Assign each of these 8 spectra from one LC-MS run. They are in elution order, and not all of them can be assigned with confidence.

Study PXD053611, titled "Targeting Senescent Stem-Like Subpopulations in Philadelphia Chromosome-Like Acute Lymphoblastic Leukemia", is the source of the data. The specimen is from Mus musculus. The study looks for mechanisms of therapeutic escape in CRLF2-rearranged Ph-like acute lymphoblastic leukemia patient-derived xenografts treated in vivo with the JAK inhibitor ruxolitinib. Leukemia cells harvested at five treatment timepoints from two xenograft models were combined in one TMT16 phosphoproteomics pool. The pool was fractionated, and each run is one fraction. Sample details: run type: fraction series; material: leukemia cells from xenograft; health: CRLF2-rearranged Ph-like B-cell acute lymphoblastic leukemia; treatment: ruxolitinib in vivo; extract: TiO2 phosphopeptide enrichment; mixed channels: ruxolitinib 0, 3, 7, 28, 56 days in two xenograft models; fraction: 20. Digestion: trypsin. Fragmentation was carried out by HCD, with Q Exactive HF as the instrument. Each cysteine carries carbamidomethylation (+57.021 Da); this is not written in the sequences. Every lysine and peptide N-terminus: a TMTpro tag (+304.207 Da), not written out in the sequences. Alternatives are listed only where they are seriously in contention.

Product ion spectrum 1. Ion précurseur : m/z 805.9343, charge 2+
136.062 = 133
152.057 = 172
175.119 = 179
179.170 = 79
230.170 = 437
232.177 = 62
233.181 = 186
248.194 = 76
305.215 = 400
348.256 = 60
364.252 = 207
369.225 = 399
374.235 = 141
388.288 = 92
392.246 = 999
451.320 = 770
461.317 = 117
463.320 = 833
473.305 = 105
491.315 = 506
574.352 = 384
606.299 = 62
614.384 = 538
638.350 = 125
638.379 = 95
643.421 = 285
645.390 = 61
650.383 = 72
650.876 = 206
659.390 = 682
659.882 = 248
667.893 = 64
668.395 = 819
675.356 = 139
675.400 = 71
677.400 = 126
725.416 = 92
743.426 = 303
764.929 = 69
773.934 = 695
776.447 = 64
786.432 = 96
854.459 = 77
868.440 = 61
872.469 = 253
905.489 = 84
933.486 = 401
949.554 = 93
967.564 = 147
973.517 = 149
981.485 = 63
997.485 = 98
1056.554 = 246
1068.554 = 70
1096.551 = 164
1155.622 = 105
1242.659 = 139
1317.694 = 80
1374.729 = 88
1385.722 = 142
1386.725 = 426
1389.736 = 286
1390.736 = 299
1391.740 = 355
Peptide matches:
- SVM(ox)TEEYK | near certain, 99%
Elemental formula: C58[13C]14H117N11[15N]4O23S; Calculated monoisotopic mass: 1609.8519 Da; Intensity explained: 50%; Precursor neutral mass: 1609.854 Da; Order taken from the database: none
Peak identities:
136.062 = 133 [?]
152.057 = 172 [?]
175.119 = 179 [?]
179.170 = 79 [?]
230.170 = 437 [?]
232.177 = 62 [?]
233.181 = 186 [?]
248.194 = 76 [?]
305.215 = 400 [tag ion]
348.256 = 60 [?]
364.252 = 207 [a1]
369.225 = 399 [?]
374.235 = 141 [?]
388.288 = 92 [?]
392.246 = 999 [b1]
451.320 = 770 [y1]
461.317 = 117 [?]
463.320 = 833 [a2]
473.305 = 105 [b2-H2O]
491.315 = 506 [b2]
574.352 = 384 [b3-CH4SO]
606.299 = 62 [?]
614.384 = 538 [y2]
638.350 = 125 [b3]
638.379 = 95 [?]
643.421 = 285 [?]
645.390 = 61 [?]
650.383 = 72 [?]
650.876 = 206 [?]
659.390 = 682 [?]
659.882 = 248 [?]
667.893 = 64 [?]
668.395 = 819 [?]
675.356 = 139 [?]
675.400 = 71 [b4-CH4SO]
677.400 = 126 [?]
725.416 = 92 [y3-H2O]
743.426 = 303 [y3]
764.929 = 69 [?]
773.934 = 695 [p-CH4SO^2]
776.447 = 64 [?]
786.432 = 96 [?]
854.459 = 77 [y4-H2O]
868.440 = 61 [b5]
872.469 = 253 [y4]
905.489 = 84 [?]
933.486 = 401 [b6-CH4SO]
949.554 = 93 [?]
967.564 = 147 [?]
973.517 = 149 [y5]
981.485 = 63 [?]
997.485 = 98 [b6]
1056.554 = 246 [y6-CH4SO]
1068.554 = 70 [?]
1096.551 = 164 [b7-CH4SO]
1155.622 = 105 [y7-CH4SO]
1242.659 = 139 [?]
1317.694 = 80 [?]
1374.729 = 88 [?]
1385.722 = 142 [?]
1386.725 = 426 [?]
1389.736 = 286 [?]
1390.736 = 299 [?]
1391.740 = 355 [?]

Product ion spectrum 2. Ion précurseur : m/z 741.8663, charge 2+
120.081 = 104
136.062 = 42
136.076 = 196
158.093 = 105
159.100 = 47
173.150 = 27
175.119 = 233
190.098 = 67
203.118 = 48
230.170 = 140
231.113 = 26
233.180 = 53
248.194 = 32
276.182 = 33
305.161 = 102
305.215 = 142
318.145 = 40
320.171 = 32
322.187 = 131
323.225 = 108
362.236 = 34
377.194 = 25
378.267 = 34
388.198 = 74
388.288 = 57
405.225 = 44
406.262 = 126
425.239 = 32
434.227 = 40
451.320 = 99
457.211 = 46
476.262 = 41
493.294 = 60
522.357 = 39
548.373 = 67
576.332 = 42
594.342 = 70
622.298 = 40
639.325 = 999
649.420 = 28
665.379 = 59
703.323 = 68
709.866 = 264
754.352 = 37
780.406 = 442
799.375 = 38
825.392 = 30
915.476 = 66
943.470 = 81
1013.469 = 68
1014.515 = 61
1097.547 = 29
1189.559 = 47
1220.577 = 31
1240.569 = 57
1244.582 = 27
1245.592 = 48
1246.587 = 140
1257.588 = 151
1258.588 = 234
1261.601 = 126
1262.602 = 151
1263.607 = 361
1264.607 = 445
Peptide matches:
- TSTADYAM(ox)FR | near certain, 99%
Elemental formula: C58[13C]7H100N14[15N]2O21S; Calculated monoisotopic mass: 1481.7145 Da; Intensity explained: 54%; Precursor neutral mass: 1481.718 Da; Order taken from the database: none
Peak identities:
120.081 = 104 [F immonium]
136.062 = 42 [?]
136.076 = 196 [Y immonium]
158.093 = 105 [y1-NH3]
159.100 = 47 [?]
173.150 = 27 [?]
175.119 = 233 [y1]
190.098 = 67 [?]
203.118 = 48 [?]
230.170 = 140 [?]
231.113 = 26 [?]
233.180 = 53 [?]
248.194 = 32 [?]
276.182 = 33 [?]
305.161 = 102 [y2-NH3]
305.215 = 142 [tag ion]
318.145 = 40 [?]
320.171 = 32 [?]
322.187 = 131 [y2]
323.225 = 108 [?]
362.236 = 34 [?]
377.194 = 25 [?]
378.267 = 34 [a1]
388.198 = 74 [?]
388.288 = 57 [?]
405.225 = 44 [y3-CH4SO]
406.262 = 126 [b1]
425.239 = 32 [?]
434.227 = 40 [?]
451.320 = 99 [?]
457.211 = 46 [?]
476.262 = 41 [y4-CH4SO]
493.294 = 60 [b2]
522.357 = 39 [?]
548.373 = 67 [?]
576.332 = 42 [b3-H2O]
594.342 = 70 [b3]
622.298 = 40 [?]
639.325 = 999 [y5-CH4SO]
649.420 = 28 [?]
665.379 = 59 [b4]
703.323 = 68 [y5]
709.866 = 264 [p-CH4SO^2]
754.352 = 37 [y6-CH4SO]
780.406 = 442 [b5]
799.375 = 38 [?]
825.392 = 30 [y7-CH4SO]
915.476 = 66 [a6]
943.470 = 81 [b6]
1013.469 = 68 [y9-CH4SO]
1014.515 = 61 [b7]
1097.547 = 29 [b8-CH4SO]
1189.559 = 47 [?]
1220.577 = 31 [?]
1240.569 = 57 [?]
1244.582 = 27 [?]
1245.592 = 48 [?]
1246.587 = 140 [?]
1257.588 = 151 [?]
1258.588 = 234 [?]
1261.601 = 126 [?]
1262.602 = 151 [?]
1263.607 = 361 [?]
1264.607 = 445 [?]

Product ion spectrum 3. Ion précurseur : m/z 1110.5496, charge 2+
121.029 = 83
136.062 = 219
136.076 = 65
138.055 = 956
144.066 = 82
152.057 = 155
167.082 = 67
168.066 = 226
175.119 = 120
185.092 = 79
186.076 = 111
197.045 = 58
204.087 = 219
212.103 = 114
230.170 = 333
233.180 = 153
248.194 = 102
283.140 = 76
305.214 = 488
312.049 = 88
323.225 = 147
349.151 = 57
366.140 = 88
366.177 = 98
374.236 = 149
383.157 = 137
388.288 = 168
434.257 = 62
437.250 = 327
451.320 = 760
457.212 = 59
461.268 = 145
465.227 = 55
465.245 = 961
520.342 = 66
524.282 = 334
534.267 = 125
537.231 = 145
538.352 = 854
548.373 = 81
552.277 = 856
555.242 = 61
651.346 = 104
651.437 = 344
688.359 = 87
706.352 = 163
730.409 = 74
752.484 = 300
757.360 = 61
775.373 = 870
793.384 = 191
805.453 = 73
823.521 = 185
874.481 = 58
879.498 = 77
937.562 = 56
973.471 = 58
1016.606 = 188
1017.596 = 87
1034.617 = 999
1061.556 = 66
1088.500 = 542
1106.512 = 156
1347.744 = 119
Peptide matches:
- CSPGS(ph)PTDPNATLSK | likely, 75%
- CSPGSPT(ph)DPNATLSK | long shot, 25%
Precursor neutral mass: 2219.085 Da
Peak identities (first sequence):
121.029 = 83 [?]
136.062 = 219 [?]
136.076 = 65 [?]
138.055 = 956 [?]
144.066 = 82 [?]
152.057 = 155 [?]
167.082 = 67 [internal SP-H2O]
168.066 = 226 [?]
175.119 = 120 [?]
185.092 = 79 [internal SP]
186.076 = 111 [?]
197.045 = 58 [?]
204.087 = 219 [?]
212.103 = 114 [internal PN]
230.170 = 333 [?]
233.180 = 153 [?]
248.194 = 102 [?]
283.140 = 76 [internal PNA]
305.214 = 488 [tag ion]
312.049 = 88 [?]
323.225 = 147 [?]
349.151 = 57 [?]
366.140 = 88 [?]
366.177 = 98 [?]
374.236 = 149 [?]
383.157 = 137 [?]
388.288 = 168 [?]
434.257 = 62 [?]
437.250 = 327 [a1]
451.320 = 760 [y1]
457.212 = 59 [?]
461.268 = 145 [?]
465.227 = 55 [?]
465.245 = 961 [b1]
520.342 = 66 [y2-H2O]
524.282 = 334 [a2]
534.267 = 125 [b2-H2O]
537.231 = 145 [?]
538.352 = 854 [y2]
548.373 = 81 [?]
552.277 = 856 [b2]
555.242 = 61 [?]
651.346 = 104 [?]
651.437 = 344 [y3]
688.359 = 87 [?]
706.352 = 163 [b4]
730.409 = 74 [?]
752.484 = 300 [y4]
757.360 = 61 [?]
775.373 = 870 [b5-H3PO4]
793.384 = 191 [?]
805.453 = 73 [?]
823.521 = 185 [y5]
874.481 = 58 [?]
879.498 = 77 [?]
937.562 = 56 [y6]
973.471 = 58 [b7-H3PO4]
1016.606 = 188 [y7-H2O]
1017.596 = 87 [y7-NH3]
1034.617 = 999 [y7]
1061.556 = 66 [p-H3PO4^2]
1088.500 = 542 [b8-H3PO4]
1106.512 = 156 [?]
1347.744 = 119 [y10]

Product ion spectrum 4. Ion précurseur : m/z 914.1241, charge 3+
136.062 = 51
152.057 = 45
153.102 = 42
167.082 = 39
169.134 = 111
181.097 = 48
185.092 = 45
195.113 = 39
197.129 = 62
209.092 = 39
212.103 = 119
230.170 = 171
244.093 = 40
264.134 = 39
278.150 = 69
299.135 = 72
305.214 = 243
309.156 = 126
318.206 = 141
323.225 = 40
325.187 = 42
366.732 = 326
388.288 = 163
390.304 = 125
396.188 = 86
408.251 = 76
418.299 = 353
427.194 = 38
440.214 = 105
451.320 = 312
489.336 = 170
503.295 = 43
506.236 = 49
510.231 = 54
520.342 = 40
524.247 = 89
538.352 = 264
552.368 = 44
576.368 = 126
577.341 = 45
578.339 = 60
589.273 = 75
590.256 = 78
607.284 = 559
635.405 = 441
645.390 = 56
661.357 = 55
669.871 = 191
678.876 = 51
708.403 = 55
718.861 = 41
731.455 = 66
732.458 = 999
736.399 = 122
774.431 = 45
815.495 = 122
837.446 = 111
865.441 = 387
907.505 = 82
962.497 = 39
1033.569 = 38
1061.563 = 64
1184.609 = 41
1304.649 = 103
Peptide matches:
- IASCEPVQDPPNSQT(ph)PPSK | near certain, 98%
Elemental formula: C102[13C]14H189N26[15N]4O41PS; Calculated monoisotopic mass: 2739.3436 Da; Intensity explained: 74%; Precursor neutral mass: 2739.350 Da; Order taken from the database: Q8-D9, P10-T15
Peak identities:
136.062 = 51 [?]
152.057 = 45 [?]
153.102 = 42 [?]
167.082 = 39 [internal PS-H2O]
169.134 = 111 [internal PV-CO]
181.097 = 48 [?]
185.092 = 45 [internal PS]
195.113 = 39 [internal PP]
197.129 = 62 [internal PV]
209.092 = 39 [?]
212.103 = 119 [internal PN]
230.170 = 171 [?]
244.093 = 40 [internal QD]
264.134 = 39 [?]
278.150 = 69 [?]
299.135 = 72 [internal PNS]
305.214 = 243 [tag ion]
309.156 = 126 [internal PPN]
318.206 = 141 [y3^2]
323.225 = 40 [?]
325.187 = 42 [internal PVQ]
366.732 = 326 [y4^2]
388.288 = 163 [?]
390.304 = 125 [a1]
396.188 = 86 [internal PPNS]
408.251 = 76 [y5-H3PO4^2]
418.299 = 353 [b1]
427.194 = 38 [internal PNSQ]
440.214 = 105 [internal PVQD]
451.320 = 312 [y1]
489.336 = 170 [b2]
503.295 = 43 [?]
506.236 = 49 [?]
510.231 = 54 [?]
520.342 = 40 [y2-H2O]
524.247 = 89 [internal PPNSQ]
538.352 = 264 [y2]
552.368 = 44 [?]
576.368 = 126 [b3]
577.341 = 45 [?]
578.339 = 60 [?]
589.273 = 75 [?]
590.256 = 78 [?]
607.284 = 559 [?]
635.405 = 441 [y3]
645.390 = 56 [?]
661.357 = 55 [?]
669.871 = 191 [y10-H3PO4^2]
678.876 = 51 [?]
708.403 = 55 [a4]
718.861 = 41 [y10^2]
731.455 = 66 [?]
732.458 = 999 [y4]
736.399 = 122 [b4]
774.431 = 45 [?]
815.495 = 122 [y5-H3PO4]
837.446 = 111 [a5]
865.441 = 387 [b5]
907.505 = 82 [?]
962.497 = 39 [b6]
1033.569 = 38 [a7]
1061.563 = 64 [b7]
1184.609 = 41 [?]
1304.649 = 103 [b9]

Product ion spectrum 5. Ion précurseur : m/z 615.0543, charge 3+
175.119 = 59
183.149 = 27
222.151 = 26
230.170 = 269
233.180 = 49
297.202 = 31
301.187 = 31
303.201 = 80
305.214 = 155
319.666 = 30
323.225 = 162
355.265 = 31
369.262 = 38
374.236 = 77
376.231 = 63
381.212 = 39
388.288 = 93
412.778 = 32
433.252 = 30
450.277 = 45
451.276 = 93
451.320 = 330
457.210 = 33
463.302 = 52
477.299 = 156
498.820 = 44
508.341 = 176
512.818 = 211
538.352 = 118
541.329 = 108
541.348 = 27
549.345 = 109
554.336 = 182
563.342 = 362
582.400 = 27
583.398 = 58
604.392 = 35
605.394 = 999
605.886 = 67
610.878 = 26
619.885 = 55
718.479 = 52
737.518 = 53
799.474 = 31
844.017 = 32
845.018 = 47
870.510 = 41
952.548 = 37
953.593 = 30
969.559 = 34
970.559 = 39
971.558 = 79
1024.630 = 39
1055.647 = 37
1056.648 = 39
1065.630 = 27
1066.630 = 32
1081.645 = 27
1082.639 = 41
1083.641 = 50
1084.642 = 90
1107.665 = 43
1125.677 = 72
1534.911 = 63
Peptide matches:
- KSEATIPGK | near certain, 99%
Elemental formula: C64[13C]21H146N14[15N]6O23; Calculated monoisotopic mass: 1842.1396 Da; Intensity explained: 55%; Precursor neutral mass: 1842.141 Da; Order taken from the database: none
Peak identities:
175.119 = 59 [?]
183.149 = 27 [?]
222.151 = 26 [?]
230.170 = 269 [?]
233.180 = 49 [?]
297.202 = 31 [?]
301.187 = 31 [?]
303.201 = 80 [y3^2]
305.214 = 155 [tag ion]
319.666 = 30 [?]
323.225 = 162 [?]
355.265 = 31 [?]
369.262 = 38 [b1^2]
374.236 = 77 [?]
376.231 = 63 [?]
381.212 = 39 [?]
388.288 = 93 [?]
412.778 = 32 [b2^2]
433.252 = 30 [?]
450.277 = 45 [?]
451.276 = 93 [?]
451.320 = 330 [y1]
457.210 = 33 [?]
463.302 = 52 [?]
477.299 = 156 [b3^2]
498.820 = 44 [?]
508.341 = 176 [y2]
512.818 = 211 [b4^2]
538.352 = 118 [?]
541.329 = 108 [?]
541.348 = 27 [?]
549.345 = 109 [?]
554.336 = 182 [b5-H2O^2]
563.342 = 362 [b5^2]
582.400 = 27 [?]
583.398 = 58 [?]
604.392 = 35 [?]
605.394 = 999 [y3]
605.886 = 67 [?]
610.878 = 26 [b6-H2O^2]
619.885 = 55 [b6^2]
718.479 = 52 [y4]
737.518 = 53 [b1]
799.474 = 31 [?]
844.017 = 32 [?]
845.018 = 47 [?]
870.510 = 41 [?]
952.548 = 37 [?]
953.593 = 30 [b3]
969.559 = 34 [?]
970.559 = 39 [?]
971.558 = 79 [?]
1024.630 = 39 [b4]
1055.647 = 37 [?]
1056.648 = 39 [?]
1065.630 = 27 [?]
1066.630 = 32 [?]
1081.645 = 27 [?]
1082.639 = 41 [?]
1083.641 = 50 [?]
1084.642 = 90 [?]
1107.665 = 43 [b5-H2O]
1125.677 = 72 [b5]
1534.911 = 63 [?]

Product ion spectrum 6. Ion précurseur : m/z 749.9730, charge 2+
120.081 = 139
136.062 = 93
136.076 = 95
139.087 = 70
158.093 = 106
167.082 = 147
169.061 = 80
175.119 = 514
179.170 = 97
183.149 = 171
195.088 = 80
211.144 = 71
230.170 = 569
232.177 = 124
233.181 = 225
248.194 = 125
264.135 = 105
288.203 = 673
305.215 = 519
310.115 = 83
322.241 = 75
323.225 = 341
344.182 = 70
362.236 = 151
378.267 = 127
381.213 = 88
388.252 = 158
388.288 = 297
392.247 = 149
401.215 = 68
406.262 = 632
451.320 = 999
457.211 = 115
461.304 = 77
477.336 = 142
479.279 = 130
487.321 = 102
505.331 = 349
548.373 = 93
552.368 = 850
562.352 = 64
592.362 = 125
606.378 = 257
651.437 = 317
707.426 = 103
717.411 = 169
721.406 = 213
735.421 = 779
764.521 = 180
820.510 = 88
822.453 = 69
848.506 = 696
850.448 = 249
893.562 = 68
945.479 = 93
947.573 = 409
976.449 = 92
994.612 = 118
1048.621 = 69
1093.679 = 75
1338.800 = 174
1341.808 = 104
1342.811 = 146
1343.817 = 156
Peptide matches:
- TVTELVTK | near certain, 99%
Elemental formula: C55[13C]14H121N11[15N]4O20; Calculated monoisotopic mass: 1497.9263 Da; Intensity explained: 51%; Precursor neutral mass: 1497.931 Da; Order taken from the database: none
Peak identities:
120.081 = 139 [?]
136.062 = 93 [?]
136.076 = 95 [?]
139.087 = 70 [?]
158.093 = 106 [?]
167.082 = 147 [?]
169.061 = 80 [?]
175.119 = 514 [?]
179.170 = 97 [?]
183.149 = 171 [?]
195.088 = 80 [?]
211.144 = 71 [?]
230.170 = 569 [?]
232.177 = 124 [?]
233.181 = 225 [?]
248.194 = 125 [?]
264.135 = 105 [?]
288.203 = 673 [?]
305.215 = 519 [tag ion]
310.115 = 83 [?]
322.241 = 75 [?]
323.225 = 341 [?]
344.182 = 70 [internal TEL]
362.236 = 151 [?]
378.267 = 127 [a1]
381.213 = 88 [?]
388.252 = 158 [?]
388.288 = 297 [?]
392.247 = 149 [?]
401.215 = 68 [?]
406.262 = 632 [b1]
451.320 = 999 [y1]
457.211 = 115 [?]
461.304 = 77 [?]
477.336 = 142 [a2]
479.279 = 130 [?]
487.321 = 102 [b2-H2O]
505.331 = 349 [b2]
548.373 = 93 [?]
552.368 = 850 [y2]
562.352 = 64 [?]
592.362 = 125 [?]
606.378 = 257 [b3]
651.437 = 317 [y3]
707.426 = 103 [a4]
717.411 = 169 [b4-H2O]
721.406 = 213 [?]
735.421 = 779 [b4]
764.521 = 180 [y4]
820.510 = 88 [a5]
822.453 = 69 [?]
848.506 = 696 [b5]
850.448 = 249 [?]
893.562 = 68 [y5]
945.479 = 93 [?]
947.573 = 409 [b6]
976.449 = 92 [?]
994.612 = 118 [y6]
1048.621 = 69 [b7]
1093.679 = 75 [y7]
1338.800 = 174 [?]
1341.808 = 104 [?]
1342.811 = 146 [?]
1343.817 = 156 [?]

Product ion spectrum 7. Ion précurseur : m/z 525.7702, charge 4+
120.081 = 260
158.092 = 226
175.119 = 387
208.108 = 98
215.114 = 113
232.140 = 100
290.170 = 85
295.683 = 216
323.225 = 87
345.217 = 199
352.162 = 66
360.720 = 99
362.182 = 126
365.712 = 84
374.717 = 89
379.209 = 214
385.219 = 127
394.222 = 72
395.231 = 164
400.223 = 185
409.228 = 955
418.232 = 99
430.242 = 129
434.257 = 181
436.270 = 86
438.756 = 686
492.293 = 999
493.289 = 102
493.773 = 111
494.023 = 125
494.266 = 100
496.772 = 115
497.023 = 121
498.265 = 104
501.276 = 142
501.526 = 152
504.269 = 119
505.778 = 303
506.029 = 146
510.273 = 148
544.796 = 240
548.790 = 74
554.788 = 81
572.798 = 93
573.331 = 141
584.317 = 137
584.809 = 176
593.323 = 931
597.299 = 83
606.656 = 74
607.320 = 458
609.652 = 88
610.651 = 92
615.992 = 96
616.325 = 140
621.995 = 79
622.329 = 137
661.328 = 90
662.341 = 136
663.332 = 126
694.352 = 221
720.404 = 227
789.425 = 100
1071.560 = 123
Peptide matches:
- ERASS(ph)PPDRIDIFGR | very likely, 90%
- ERAS(ph)SPPDRIDIFGR | long shot, 10%
Elemental formula: C81[13C]7H144N25[15N]2O30P; Calculated monoisotopic mass: 2099.0486 Da; Intensity explained: 66%; Precursor neutral mass: 2099.052 Da; Order taken from the database: A3-S4, P7-D8
Peak identities (first sequence):
120.081 = 260 [F immonium]
158.092 = 226 [y1-NH3]
175.119 = 387 [y1]
208.108 = 98 [?]
215.114 = 113 [y2-NH3]
232.140 = 100 [y2]
290.170 = 85 [?]
295.683 = 216 [b2^2]
323.225 = 87 [?]
345.217 = 199 [?]
352.162 = 66 [?]
360.720 = 99 [?]
362.182 = 126 [y3-NH3]
365.712 = 84 [b4-H2O^2]
374.717 = 89 [b4^2]
379.209 = 214 [y3]
385.219 = 127 [internal DRI]
394.222 = 72 [?]
395.231 = 164 [?]
400.223 = 185 [?]
409.228 = 955 [b5-H3PO4^2]
418.232 = 99 [?]
430.242 = 129 [y7-NH3^2]
434.257 = 181 [b1]
436.270 = 86 [?]
438.756 = 686 [y7^2]
492.293 = 999 [y4]
493.289 = 102 [?]
493.773 = 111 [?]
494.023 = 125 [?]
494.266 = 100 [?]
496.772 = 115 [?]
497.023 = 121 [?]
498.265 = 104 [?]
501.276 = 142 [p-H3PO4^4]
501.526 = 152 [p-H3PO4^4 M+1]
504.269 = 119 [?]
505.778 = 303 [?]
506.029 = 146 [?]
510.273 = 148 [?]
544.796 = 240 [y9^2]
548.790 = 74 [?]
554.788 = 81 [?]
572.798 = 93 [?]
573.331 = 141 [b2-NH3]
584.317 = 137 [y10-H2O^2]
584.809 = 176 [y10-NH3^2]
593.323 = 931 [y10^2]
597.299 = 83 [internal PDRID]
606.656 = 74 [?]
607.320 = 458 [y5]
609.652 = 88 [?]
610.651 = 92 [?]
615.992 = 96 [?]
616.325 = 140 [?]
621.995 = 79 [?]
622.329 = 137 [?]
661.328 = 90 [?]
662.341 = 136 [?]
663.332 = 126 [?]
694.352 = 221 [internal PPDRID]
720.404 = 227 [y6]
789.425 = 100 [?]
1071.560 = 123 [y9-NH3]

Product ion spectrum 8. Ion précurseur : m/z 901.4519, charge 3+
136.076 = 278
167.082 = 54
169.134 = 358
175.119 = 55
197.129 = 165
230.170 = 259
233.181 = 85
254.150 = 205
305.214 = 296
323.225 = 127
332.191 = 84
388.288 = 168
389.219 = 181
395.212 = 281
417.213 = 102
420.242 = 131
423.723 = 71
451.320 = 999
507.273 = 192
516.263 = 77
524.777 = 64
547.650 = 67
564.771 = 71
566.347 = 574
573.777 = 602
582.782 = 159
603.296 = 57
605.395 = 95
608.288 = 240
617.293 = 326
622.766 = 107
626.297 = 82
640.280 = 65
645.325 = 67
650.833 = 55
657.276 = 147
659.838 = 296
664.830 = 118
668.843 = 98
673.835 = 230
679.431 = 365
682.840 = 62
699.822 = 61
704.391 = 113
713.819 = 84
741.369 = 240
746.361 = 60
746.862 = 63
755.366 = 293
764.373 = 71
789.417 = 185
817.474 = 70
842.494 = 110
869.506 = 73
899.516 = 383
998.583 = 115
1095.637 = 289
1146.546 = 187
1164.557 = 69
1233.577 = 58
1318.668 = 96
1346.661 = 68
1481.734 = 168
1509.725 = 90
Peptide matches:
- SDRGS(ph)GQGDSLYPVGYLDK | near certain, 99%
Elemental formula: C102[13C]14H183N26[15N]4O41P; Calculated monoisotopic mass: 2701.3246 Da; Intensity explained: 67%; Precursor neutral mass: 2701.334 Da; Order taken from the database: S1-D2, G4-D9, S10-Y12
Peak identities:
136.076 = 278 [Y immonium]
167.082 = 54 [?]
169.134 = 358 [internal PV-CO]
175.119 = 55 [?]
197.129 = 165 [internal PV]
230.170 = 259 [?]
233.181 = 85 [?]
254.150 = 205 [internal PVG]
305.214 = 296 [tag ion]
323.225 = 127 [?]
332.191 = 84 [b3^2]
388.288 = 168 [?]
389.219 = 181 [?]
395.212 = 281 [b5-H3PO4^2]
417.213 = 102 [internal YPVG]
420.242 = 131 [?]
423.723 = 71 [b6-H3PO4^2]
451.320 = 999 [y1]
507.273 = 192 [b2]
516.263 = 77 [b8-H3PO4^2]
524.777 = 64 [?]
547.650 = 67 [?]
564.771 = 71 [?]
566.347 = 574 [y2]
573.777 = 602 [b9-H3PO4^2]
582.782 = 159 [?]
603.296 = 57 [?]
605.395 = 95 [?]
608.288 = 240 [?]
617.293 = 326 [b10-H3PO4^2]
622.766 = 107 [b9^2]
626.297 = 82 [?]
640.280 = 65 [?]
645.325 = 67 [internal PVGYLD]
650.833 = 55 [?]
657.276 = 147 [b10-H2O^2]
659.838 = 296 [?]
664.830 = 118 [?]
668.843 = 98 [?]
673.835 = 230 [b11-H3PO4^2]
679.431 = 365 [y3]
682.840 = 62 [?]
699.822 = 61 [?]
704.391 = 113 [?]
713.819 = 84 [b11-H2O^2]
741.369 = 240 [?]
746.361 = 60 [?]
746.862 = 63 [?]
755.366 = 293 [b12-H3PO4^2]
764.373 = 71 [?]
789.417 = 185 [b5-H3PO4]
817.474 = 70 [?]
842.494 = 110 [y4]
869.506 = 73 [?]
899.516 = 383 [y5]
998.583 = 115 [y6]
1095.637 = 289 [y7]
1146.546 = 187 [b9-H3PO4]
1164.557 = 69 [?]
1233.577 = 58 [b10-H3PO4]
1318.668 = 96 [?]
1346.661 = 68 [b11-H3PO4]
1481.734 = 168 [?]
1509.725 = 90 [b12-H3PO4]